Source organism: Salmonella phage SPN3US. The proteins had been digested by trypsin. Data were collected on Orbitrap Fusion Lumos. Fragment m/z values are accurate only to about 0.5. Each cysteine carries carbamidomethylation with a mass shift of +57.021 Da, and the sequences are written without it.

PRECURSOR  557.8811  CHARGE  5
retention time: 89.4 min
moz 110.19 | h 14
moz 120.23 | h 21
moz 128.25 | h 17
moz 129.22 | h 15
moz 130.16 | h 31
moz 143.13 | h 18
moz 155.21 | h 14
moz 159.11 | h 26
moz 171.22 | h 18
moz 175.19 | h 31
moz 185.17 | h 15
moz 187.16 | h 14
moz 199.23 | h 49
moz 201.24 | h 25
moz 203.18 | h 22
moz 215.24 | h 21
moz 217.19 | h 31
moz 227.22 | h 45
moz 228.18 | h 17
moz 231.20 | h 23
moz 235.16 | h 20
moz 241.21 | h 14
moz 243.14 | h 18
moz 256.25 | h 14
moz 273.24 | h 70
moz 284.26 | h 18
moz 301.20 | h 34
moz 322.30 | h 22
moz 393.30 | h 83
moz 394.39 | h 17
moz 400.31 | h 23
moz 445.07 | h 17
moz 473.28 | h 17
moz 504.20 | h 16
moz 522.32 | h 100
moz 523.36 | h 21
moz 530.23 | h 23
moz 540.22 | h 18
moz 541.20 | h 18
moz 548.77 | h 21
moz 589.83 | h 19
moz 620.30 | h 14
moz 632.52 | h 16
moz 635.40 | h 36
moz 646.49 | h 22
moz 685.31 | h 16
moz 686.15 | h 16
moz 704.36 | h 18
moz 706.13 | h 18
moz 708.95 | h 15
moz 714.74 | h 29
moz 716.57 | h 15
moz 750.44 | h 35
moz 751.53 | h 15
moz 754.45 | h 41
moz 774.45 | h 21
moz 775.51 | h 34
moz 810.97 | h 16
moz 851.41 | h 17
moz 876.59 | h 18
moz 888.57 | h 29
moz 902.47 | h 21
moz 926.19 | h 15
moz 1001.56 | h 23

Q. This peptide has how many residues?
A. Residue count: 23.

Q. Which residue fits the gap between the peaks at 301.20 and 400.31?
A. Delta = 99.11; match: valine (V) (residue mass 99.07).

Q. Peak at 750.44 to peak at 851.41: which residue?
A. With a residue mass of 101.05, threonine (T) matches the gap of 100.97.

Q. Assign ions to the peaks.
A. y1 175.19 | y2 322.30 | y3 393.30 | y4 522.32 | y5 635.40 | y6 750.44 | y7 851.41 | b2 301.20 | b3 400.31 | b15-H2O^2 902.47 | a2 273.24 | immonium H 110.19 | immonium F 120.23 | immonium W 159.11 | y3 M+1 394.39 | y4 M+1 523.36 | y6 M+1 751.53

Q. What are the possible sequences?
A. NWVMIPHVTHFDKTDITDLEAFR
Reliability: confident

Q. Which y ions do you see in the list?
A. y1, y2, y3, y4, y5, y6 and y7.

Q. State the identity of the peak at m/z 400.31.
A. The peak at m/z 400.31 belongs to b3, i.e. the first 3 residues (NWV), charge 1+.

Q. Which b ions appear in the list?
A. b2 and b3.

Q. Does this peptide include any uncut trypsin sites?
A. Yes; the enzyme missed 1, after K13.